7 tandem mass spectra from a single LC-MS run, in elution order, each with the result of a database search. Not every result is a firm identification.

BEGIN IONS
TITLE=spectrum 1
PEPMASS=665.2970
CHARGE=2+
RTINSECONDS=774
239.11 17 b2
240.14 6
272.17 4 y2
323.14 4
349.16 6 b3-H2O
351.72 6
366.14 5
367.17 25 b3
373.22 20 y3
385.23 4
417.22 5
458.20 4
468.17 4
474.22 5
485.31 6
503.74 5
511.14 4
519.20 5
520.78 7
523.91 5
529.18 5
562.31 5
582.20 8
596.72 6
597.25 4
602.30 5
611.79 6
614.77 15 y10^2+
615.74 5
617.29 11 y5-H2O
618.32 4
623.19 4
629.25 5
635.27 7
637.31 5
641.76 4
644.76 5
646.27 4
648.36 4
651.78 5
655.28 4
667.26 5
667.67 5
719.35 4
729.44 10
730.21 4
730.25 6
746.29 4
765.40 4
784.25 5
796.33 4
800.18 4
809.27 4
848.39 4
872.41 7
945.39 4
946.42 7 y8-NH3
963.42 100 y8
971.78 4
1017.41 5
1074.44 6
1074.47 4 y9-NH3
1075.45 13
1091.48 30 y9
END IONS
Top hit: THQPAC(+57.02)FDTPR
How sure: confident
Mods: carbamidomethylation on C6
Chemical formula: C56H84N18O18S
Monoisotopic mass: 1328.5932 Da

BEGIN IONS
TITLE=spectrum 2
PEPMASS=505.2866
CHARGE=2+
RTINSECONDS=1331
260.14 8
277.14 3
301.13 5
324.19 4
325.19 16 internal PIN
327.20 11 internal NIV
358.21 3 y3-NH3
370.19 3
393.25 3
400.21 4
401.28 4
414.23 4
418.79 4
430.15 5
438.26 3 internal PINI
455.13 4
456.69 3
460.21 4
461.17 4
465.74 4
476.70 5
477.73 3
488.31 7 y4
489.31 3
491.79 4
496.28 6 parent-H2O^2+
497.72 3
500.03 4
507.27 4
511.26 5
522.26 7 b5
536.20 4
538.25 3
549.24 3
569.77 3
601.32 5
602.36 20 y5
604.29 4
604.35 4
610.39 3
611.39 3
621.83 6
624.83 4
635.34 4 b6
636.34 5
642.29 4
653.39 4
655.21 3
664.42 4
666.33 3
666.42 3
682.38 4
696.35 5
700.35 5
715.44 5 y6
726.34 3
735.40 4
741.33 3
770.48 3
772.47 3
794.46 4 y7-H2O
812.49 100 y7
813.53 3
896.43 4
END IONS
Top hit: QS(-18.01)PINIVTR
How sure: fairly confident
Mods: dehydration on S2
Chemical formula: C44H76N14O13
Monoisotopic mass: 1008.5716 Da

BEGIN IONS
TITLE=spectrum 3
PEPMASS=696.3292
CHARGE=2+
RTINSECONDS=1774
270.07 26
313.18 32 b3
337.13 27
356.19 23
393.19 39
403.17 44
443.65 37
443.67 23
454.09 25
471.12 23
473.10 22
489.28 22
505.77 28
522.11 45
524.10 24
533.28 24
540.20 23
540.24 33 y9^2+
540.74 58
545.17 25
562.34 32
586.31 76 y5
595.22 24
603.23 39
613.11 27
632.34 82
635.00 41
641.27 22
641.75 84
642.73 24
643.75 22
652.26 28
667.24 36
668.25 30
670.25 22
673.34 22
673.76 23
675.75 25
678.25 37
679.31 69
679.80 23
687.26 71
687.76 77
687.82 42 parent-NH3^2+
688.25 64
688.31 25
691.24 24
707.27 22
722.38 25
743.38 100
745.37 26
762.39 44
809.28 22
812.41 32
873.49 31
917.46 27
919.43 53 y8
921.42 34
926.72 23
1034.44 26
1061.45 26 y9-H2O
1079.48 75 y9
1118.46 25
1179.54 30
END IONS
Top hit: VNVC(+57.02)GFEPDQVK
How sure: tentative

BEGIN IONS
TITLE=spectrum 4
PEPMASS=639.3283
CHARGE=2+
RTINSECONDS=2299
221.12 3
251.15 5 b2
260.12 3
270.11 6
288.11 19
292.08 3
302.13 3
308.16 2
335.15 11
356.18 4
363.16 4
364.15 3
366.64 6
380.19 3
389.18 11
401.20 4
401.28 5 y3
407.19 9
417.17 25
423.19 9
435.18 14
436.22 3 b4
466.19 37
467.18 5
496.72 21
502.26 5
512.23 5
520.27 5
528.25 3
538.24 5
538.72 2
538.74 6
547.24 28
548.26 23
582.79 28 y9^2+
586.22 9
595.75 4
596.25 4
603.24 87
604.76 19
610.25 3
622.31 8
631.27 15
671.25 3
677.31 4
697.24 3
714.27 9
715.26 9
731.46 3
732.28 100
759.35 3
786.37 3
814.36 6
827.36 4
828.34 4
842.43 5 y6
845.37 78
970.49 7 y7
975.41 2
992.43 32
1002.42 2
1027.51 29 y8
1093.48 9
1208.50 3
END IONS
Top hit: IHGQYYDLLR
How sure: leaning

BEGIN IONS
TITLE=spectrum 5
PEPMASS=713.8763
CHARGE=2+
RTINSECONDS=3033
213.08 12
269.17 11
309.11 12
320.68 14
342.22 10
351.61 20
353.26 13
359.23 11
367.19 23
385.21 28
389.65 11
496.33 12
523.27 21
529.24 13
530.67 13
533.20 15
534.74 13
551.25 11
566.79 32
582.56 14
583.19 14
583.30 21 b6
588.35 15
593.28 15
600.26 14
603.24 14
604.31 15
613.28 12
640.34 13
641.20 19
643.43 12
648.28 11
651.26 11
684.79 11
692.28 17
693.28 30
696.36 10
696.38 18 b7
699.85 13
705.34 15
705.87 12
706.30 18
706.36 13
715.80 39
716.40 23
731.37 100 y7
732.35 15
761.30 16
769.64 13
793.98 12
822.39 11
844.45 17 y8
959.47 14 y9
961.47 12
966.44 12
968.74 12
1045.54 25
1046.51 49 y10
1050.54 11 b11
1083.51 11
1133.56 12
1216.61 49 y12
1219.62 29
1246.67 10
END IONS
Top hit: PIGLSDIPGEAMVK
How sure: fairly confident
Mods: none
Chemical formula: C63H107N15O20S
Monoisotopic mass: 1425.7538 Da

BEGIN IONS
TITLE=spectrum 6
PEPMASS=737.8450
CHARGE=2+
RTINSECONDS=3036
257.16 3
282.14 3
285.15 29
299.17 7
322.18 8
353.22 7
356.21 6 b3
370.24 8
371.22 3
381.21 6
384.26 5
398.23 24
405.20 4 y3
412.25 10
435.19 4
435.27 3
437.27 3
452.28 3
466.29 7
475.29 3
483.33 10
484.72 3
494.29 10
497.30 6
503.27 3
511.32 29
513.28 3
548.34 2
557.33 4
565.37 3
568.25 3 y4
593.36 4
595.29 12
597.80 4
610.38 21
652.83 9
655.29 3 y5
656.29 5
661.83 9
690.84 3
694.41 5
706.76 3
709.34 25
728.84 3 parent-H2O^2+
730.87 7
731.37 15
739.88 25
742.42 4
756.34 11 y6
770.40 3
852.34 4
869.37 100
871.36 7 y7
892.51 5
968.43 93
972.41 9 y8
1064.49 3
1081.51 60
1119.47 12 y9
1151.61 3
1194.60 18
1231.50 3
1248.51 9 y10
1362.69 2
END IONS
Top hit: LLEFTDTSYEEK
How sure: fairly confident
Mods: none
Chemical formula: C66H99N13O25
Monoisotopic mass: 1473.6875 Da

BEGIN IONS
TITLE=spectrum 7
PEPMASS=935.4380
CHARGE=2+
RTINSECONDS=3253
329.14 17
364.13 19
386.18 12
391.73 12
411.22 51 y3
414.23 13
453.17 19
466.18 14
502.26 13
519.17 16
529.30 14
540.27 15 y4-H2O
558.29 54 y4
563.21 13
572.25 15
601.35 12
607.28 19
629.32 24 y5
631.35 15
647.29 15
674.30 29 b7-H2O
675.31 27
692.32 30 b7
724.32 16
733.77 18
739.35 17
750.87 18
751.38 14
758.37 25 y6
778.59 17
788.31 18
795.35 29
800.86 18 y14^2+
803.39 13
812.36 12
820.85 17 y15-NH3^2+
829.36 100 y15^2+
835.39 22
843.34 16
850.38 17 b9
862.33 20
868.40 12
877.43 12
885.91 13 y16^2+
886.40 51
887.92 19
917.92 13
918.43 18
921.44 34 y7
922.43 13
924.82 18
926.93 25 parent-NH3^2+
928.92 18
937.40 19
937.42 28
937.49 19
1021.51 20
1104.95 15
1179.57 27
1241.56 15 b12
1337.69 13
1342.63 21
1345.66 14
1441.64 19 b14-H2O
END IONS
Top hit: VIGN(+0.98)GSYGTVYEAFYTK
How sure: fairly confident
Mods: deamidation on N4
Chemical formula: C87H124N18O28
Monoisotopic mass: 1868.8832 Da

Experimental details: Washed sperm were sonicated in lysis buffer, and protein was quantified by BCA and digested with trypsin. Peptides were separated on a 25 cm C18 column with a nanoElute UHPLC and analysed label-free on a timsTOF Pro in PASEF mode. The sample: organism: Macaca fascicularis; material: sperm. Protease used: trypsin. What were the spectra measured on? timsTOF Pro.